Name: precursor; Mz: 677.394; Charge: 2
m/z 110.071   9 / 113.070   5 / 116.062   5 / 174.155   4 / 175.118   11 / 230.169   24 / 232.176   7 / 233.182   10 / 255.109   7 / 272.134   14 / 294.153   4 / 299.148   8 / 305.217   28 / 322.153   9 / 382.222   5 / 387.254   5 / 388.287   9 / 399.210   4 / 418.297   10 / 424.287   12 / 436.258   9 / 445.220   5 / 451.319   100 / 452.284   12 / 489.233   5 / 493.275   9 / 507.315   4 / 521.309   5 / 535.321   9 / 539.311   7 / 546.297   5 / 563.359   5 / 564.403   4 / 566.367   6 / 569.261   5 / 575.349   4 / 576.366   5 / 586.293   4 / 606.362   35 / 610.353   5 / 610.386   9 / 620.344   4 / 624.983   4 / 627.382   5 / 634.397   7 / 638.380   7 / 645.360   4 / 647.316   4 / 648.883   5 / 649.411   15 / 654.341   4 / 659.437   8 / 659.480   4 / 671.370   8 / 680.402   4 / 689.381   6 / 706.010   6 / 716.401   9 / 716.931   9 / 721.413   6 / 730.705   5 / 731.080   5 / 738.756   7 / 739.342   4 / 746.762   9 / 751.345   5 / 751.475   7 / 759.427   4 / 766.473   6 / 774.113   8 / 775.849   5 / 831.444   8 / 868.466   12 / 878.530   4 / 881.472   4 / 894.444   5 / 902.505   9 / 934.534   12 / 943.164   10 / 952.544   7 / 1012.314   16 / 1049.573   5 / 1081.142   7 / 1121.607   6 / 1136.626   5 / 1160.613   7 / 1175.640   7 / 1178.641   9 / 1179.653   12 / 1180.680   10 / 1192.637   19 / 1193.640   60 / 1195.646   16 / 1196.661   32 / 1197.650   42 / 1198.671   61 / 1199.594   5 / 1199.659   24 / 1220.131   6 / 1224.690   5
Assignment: [+304.2071]-FSVLGSGLNR
Est. probability: 90%
Monoisotopic mass: 1352.7737 Da
Share of listed intensity explained: 13%
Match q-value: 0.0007
Taxon: Homo sapiens
Residues whose order the peaks leave open: S6-G7, L8-N9
Annotation:
* 175.12 = y1 +R
* 546.30 = y5
* 716.40 = y7 +LG
* 902.51 = y9 +SV
* 452.28 = b1 +[+304.2071]-F
* 539.31 = b2 +S
* 638.38 = b3 +V
* 751.48 = b4 +L
* 952.54 = b7 +GSG
* 1179.65 = b9 +LN
* 272.13 = y2-NH3
* 586.29 = y6-NH3
* 521.31 = b2-H2O
* 934.53 = b7-H2O
* 424.29 = a1
* 610.39 = a3

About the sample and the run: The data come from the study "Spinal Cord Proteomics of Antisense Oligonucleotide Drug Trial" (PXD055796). The sample analysed here came from Homo sapiens. The digestion used trypsin. Spectra were recorded on Orbitrap Astral using HCD fragmentation.